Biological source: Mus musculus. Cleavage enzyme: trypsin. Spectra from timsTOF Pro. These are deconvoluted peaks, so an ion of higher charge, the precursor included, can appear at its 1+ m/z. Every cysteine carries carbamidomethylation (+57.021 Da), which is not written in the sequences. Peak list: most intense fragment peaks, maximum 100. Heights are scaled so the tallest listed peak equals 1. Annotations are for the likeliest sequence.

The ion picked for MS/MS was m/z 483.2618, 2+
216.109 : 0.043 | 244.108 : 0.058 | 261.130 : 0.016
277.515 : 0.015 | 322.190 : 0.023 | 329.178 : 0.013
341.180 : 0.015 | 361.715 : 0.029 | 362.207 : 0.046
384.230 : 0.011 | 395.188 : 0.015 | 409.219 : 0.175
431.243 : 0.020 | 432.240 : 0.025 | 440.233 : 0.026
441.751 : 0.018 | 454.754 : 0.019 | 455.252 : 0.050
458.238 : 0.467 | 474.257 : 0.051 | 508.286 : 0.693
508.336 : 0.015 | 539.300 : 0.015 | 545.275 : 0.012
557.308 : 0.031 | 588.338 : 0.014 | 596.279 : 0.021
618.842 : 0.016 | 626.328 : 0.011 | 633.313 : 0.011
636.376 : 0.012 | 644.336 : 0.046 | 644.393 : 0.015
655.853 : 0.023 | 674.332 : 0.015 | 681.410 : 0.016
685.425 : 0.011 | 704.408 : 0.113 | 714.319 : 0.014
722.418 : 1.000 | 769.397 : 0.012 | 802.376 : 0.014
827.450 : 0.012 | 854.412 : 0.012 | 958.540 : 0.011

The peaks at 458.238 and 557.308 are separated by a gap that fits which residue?
The difference is 99.070, which corresponds to valine (V), residue mass 99.068.

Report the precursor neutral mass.
Result 964.509 Da; calc: (m/z − 1.00728) × 2.

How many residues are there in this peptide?
Its length is 7 residues.

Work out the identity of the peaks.
322.190 [y2], 409.219 [y3], 508.286 [y4], 722.418 [y5], 361.715 [y5²⁺], 454.754 [y6²⁺], 244.108 [b2], 458.238 [b3], 557.308 [b4], 644.336 [b5], 704.408 [y5-H2O], 440.233 [b3-H2O], 539.300 [b4-H2O], 626.328 [b5-H2O], 216.109 [a2], 474.257 [prec-H2O²⁺]

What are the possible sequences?
GWK(+86.04)VSFR
How sure: 90%
Alternative assignments: none in contention